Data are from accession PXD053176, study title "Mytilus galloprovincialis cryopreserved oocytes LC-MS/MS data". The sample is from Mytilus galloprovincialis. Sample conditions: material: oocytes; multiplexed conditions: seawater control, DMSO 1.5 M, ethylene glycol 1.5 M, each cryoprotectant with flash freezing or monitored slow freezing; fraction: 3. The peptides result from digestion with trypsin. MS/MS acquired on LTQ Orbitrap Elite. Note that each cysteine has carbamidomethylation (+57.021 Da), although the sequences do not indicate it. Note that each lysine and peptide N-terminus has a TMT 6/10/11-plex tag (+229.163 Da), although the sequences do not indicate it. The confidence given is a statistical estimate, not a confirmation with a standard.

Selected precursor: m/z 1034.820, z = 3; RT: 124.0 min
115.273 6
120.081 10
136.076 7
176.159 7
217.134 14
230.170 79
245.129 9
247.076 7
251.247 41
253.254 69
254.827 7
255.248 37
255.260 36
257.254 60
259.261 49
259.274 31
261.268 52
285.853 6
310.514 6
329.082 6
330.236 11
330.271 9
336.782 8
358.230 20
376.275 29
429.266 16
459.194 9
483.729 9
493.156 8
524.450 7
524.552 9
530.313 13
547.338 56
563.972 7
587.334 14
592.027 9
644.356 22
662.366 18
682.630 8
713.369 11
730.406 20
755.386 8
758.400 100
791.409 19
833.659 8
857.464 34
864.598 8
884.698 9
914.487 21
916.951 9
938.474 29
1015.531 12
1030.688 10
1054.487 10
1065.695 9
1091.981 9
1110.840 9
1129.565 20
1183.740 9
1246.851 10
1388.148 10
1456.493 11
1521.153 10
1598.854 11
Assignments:
376.275: y1
547.338: y3
662.366: y4
791.409: y5
938.474: y6
358.230: b1
429.266: b2
530.313: b3
587.334: b4
644.356: b5
758.400: b6
857.464: b7
914.487: b8
1015.531: b9
1129.565: b10
330.236: a1
730.406: a6
120.081: immonium F
136.076: immonium Y
230.170: cleaved tag
Best candidate: QATGGNVGTNQGTMDEYNPFEDGNK
Confidence in the match: almost certain
Modified residues: only the fixed ones
Calculated monoisotopic mass: 3101.4402 Da
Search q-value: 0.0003
Source protein: Secretory carrier-associated membrane protein (MGAL_10B060579, A0A8B6C9U9)
Residues: 26-50
Organism: Mytilus galloprovincialis
Measured neutral mass: 3101.438 Da
Residues whose order the peaks leave open: Q11-P19, G23-N24